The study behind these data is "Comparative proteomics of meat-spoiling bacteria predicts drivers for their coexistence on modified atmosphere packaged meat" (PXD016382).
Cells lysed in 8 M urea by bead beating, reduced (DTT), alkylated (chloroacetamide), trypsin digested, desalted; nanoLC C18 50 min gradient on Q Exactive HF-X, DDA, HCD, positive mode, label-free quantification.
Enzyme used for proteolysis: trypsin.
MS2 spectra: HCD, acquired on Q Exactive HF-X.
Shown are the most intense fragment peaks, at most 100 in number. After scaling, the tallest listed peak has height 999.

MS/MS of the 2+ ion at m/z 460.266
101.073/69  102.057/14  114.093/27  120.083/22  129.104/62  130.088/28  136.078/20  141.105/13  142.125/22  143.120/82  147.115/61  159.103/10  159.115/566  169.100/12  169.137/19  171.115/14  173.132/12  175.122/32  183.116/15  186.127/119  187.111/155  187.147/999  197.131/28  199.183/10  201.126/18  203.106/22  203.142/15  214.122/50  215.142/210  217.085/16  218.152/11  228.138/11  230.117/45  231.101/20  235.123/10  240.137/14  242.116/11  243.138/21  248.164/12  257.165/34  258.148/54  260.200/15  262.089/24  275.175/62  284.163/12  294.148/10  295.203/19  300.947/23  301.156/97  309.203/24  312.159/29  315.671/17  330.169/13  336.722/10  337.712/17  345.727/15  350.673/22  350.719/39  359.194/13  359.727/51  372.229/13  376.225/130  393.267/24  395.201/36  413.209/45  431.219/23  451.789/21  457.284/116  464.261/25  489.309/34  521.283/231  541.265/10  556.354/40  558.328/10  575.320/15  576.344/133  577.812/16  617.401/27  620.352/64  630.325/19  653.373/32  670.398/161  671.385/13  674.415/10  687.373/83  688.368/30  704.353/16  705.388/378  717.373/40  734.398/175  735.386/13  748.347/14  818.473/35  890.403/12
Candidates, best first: {"TLESITQK": "secure, 99%"}
Modifications: none | Molecular formula: C39H70N10O15 | Calculated monoisotopic mass: 918.5022 Da | Matched intensity: 49% | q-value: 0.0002 | From protein: S-adenosylmethionine:tRNA ribosyltransferase-isomerase (queA, A0A1D2KIQ1) | Location: 259-266 | Organism: Brochothrix thermosphacta | Observed mass: 918.517 Da
Assigned peaks:
101.073  imm. Q
102.057  imm. E
129.104  y1-H2O
130.088  y1-NH3
147.115  y1
173.132  internal-SI-CO
183.116  internal-SI-H2O
187.147  a2
197.131  b2-H2O
201.126  internal-SI
215.142  b2
217.085  internal-ES
230.117  internal-TQ
243.138  internal-LE
257.165  y2-H2O
258.148  y2-NH3
275.175  y2
312.159  internal-LES-H2O
330.169  internal-LES
359.194  y3-NH3
376.225  y3
413.209  b4-H2O
431.219  b4
489.309  y4
558.328  y5-H2O
576.344  y5
687.373  y6-H2O
688.368  y6-NH3
705.388  y6
818.473  y7